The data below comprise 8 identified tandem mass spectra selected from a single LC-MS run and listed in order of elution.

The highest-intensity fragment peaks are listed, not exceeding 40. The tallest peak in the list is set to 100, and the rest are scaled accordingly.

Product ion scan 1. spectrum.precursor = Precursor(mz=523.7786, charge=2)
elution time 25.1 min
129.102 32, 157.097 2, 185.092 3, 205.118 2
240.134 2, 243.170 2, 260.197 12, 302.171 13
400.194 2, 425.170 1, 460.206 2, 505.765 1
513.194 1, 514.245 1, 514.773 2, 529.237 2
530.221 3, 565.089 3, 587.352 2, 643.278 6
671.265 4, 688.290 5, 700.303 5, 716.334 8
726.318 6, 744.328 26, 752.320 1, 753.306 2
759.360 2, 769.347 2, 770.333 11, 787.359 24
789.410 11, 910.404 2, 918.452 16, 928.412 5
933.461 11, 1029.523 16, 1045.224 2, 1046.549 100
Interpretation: KESDNNVKL (prob. 0.99)
Fragment ions: {"260.197": "y2", "587.352": "y5", "789.410": "y7", "918.452": "y8", "460.206": "b4", "688.290": "b6", "787.359": "b7", "243.170": "y2-17", "240.134": "b2-18", "671.265": "b6-17", "769.347": "b7-18", "770.333": "b7-17", "759.360": "a7", "514.773": "precursor-18^2", "1046.549": "precursor"}

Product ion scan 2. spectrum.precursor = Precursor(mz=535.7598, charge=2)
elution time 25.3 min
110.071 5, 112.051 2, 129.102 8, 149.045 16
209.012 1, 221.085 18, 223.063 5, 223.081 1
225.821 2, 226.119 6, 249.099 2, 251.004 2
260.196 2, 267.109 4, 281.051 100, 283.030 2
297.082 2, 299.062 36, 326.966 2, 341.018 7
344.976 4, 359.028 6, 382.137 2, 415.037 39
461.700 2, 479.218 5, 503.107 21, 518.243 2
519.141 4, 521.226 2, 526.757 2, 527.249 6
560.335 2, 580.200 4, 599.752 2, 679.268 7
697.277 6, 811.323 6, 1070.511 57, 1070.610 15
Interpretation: HEDESVNKL (prob. 0.90)
Fragment ions: {"260.196": "y2", "560.335": "y5", "267.109": "b2", "382.137": "b3", "697.277": "b6", "811.323": "b7", "249.099": "b2-18", "580.200": "b5-18", "679.268": "b6-18", "461.700": "b8-17^2", "526.757": "precursor-18^2", "527.249": "precursor-17^2", "1070.511": "precursor", "110.071": "Imm-H"}

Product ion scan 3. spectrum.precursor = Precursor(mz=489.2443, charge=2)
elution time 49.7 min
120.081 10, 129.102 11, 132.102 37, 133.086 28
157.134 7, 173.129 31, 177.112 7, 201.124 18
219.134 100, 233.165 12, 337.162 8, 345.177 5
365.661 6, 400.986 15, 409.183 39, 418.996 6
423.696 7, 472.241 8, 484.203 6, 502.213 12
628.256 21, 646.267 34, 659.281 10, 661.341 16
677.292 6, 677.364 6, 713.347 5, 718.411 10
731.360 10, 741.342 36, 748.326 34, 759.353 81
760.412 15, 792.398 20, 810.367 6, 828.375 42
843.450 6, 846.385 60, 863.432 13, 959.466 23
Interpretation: KEEDGSLSL (prob. 0.99)
Fragment ions: {"132.102": "y1", "219.134": "y2", "502.213": "b4", "646.267": "b6", "759.353": "b7", "846.385": "b8", "423.696": "b8^2", "201.124": "y2-18", "484.203": "b4-18", "628.256": "b6-18", "741.342": "b7-18", "828.375": "b8-18", "731.360": "a7", "345.177": "internal GSLS"}

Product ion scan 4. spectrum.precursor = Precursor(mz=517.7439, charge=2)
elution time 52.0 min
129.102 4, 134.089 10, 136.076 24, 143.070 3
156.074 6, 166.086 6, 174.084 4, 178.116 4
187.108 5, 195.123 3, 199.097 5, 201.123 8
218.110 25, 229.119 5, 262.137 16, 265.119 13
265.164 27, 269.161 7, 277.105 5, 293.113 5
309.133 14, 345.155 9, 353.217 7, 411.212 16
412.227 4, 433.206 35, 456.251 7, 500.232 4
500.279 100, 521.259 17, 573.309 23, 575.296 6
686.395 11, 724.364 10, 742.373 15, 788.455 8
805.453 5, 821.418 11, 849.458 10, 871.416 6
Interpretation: YEDSVATHL (prob. 0.90)
Fragment ions: {"269.161": "y2", "742.373": "y7", "871.416": "y8", "293.113": "b2", "724.364": "y7-18", "265.119": "a2", "136.076": "Imm-Y"}

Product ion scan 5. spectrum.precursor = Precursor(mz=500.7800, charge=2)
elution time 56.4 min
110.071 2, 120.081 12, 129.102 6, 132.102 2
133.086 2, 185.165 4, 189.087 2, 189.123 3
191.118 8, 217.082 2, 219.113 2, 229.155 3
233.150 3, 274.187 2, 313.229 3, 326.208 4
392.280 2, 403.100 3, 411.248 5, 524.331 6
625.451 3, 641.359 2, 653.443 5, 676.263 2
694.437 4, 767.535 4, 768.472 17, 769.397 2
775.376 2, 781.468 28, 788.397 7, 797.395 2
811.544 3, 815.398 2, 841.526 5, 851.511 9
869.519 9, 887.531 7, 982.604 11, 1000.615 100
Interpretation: VLM(+15.99)AVTHTL (prob. 0.90)
Fragment ions: {"132.102": "y1", "233.150": "y2", "641.359": "y6", "788.397": "y7", "185.165": "a2", "110.071": "Imm-H"}
Further peaks fit a co-eluting peptide: FASGLIHRV (2+), giving b2 219.113, y2 274.187, y3 411.248, y4 524.331, y6 694.437, y7 781.468

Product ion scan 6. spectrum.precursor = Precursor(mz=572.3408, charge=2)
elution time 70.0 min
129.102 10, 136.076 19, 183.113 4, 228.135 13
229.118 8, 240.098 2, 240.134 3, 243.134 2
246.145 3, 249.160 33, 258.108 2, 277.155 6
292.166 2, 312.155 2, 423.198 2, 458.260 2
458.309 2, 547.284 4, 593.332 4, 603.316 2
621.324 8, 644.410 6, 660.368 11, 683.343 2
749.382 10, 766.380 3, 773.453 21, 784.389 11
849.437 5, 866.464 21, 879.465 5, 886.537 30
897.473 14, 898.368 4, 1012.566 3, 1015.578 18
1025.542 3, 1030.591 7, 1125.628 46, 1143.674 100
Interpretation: KELESVGIRL (prob. 0.99)
Fragment ions: {"458.309": "y4", "644.410": "y6", "773.453": "y7", "886.537": "y8", "1015.578": "y9", "240.134": "b2-18", "1143.674": "precursor"}
Further peaks fit a co-eluting peptide: YIYKDTIQV (2+), giving y2 246.145, b2 277.155, b5 683.343, b6 784.389, y7 866.464, b7 897.473

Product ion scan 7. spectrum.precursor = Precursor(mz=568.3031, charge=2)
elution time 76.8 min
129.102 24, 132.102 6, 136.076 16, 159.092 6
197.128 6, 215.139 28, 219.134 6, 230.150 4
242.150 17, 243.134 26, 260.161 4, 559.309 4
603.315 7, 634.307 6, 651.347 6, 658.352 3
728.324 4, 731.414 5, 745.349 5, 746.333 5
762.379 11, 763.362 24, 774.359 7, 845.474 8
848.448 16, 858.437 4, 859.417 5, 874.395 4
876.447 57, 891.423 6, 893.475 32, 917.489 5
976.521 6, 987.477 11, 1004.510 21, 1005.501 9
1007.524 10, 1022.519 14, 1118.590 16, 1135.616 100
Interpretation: LEDKYNLQL (prob. 0.99)
Fragment ions: {"132.102": "y1", "260.161": "y2", "893.475": "y7", "1022.519": "y8", "243.134": "b2", "763.362": "b6", "876.447": "b7", "1004.510": "b8", "242.150": "y2-18", "745.349": "b6-18", "746.333": "b6-17", "858.437": "b7-18", "859.417": "b7-17", "987.477": "b8-17", "215.139": "a2", "848.448": "a7", "136.076": "Imm-Y"}

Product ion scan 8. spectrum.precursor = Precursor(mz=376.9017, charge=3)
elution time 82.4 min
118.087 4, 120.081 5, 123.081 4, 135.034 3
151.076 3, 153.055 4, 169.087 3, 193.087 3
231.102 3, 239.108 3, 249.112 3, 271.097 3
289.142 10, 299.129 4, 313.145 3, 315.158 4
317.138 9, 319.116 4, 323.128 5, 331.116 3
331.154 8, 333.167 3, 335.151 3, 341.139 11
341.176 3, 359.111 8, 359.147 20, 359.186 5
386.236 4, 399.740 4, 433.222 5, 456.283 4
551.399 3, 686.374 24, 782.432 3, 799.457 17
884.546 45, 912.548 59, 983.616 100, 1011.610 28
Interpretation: FREPRLLVV (prob. 0.99)
Fragment ions: {"118.087": "y1", "433.222": "b3", "686.374": "b5", "799.457": "b6", "912.548": "b7", "1011.610": "b8", "782.432": "b6-17", "884.546": "a7", "983.616": "a8", "120.081": "Imm-F"}

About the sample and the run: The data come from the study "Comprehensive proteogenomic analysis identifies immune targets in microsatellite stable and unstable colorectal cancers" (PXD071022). The biological source of the sample is Homo sapiens. Sample conditions: material: primary tumor tissue (colon); clinical group: colorectal adenocarcinoma; extract: HLA class I peptides (W6/32 immunoprecipitation). Digestion enzyme: none used. For these measurements the instrument was Orbitrap Ascend.